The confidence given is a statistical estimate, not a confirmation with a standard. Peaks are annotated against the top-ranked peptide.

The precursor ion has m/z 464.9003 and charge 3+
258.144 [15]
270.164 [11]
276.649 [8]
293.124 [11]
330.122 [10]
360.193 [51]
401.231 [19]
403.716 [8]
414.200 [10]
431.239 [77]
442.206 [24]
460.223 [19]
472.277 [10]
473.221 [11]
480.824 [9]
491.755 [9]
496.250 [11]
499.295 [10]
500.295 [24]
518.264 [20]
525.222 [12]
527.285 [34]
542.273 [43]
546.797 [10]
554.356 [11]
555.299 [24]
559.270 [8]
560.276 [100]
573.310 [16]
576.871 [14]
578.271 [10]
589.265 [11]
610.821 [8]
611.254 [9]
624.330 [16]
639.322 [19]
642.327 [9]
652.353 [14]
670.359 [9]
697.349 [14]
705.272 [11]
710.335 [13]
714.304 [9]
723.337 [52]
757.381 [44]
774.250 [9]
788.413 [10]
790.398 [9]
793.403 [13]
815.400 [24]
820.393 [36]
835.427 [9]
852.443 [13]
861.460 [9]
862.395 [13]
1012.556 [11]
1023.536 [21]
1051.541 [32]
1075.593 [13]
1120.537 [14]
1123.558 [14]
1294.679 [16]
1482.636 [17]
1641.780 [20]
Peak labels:
b_2: 258.144
y_3: 360.193
y_4: 431.239
b_3-H2O: 442.206
b_3: 460.223
b_7-NH3(2+): 473.221
y_5-H2O: 542.273
b_4-H2O: 555.299
y_9-H2O(2+): 559.270
y_5: 560.276
b_4: 573.310
b_5-H2O: 652.353
b_5: 670.359
y_6: 723.337
b_6-H2O: 815.400
y_7: 820.393
ID: EKW(+15.99)LPYEAGQR [75%]
Measured neutral mass: 1391.679 Da

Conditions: Derived from Homo sapiens. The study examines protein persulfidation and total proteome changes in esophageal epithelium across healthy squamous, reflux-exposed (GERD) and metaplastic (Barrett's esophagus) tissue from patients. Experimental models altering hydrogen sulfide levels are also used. Sample conditions: material: esophageal biopsy. Enzymatic digestion was performed using trypsin. Note that the instrument was timsTOF Pro 2.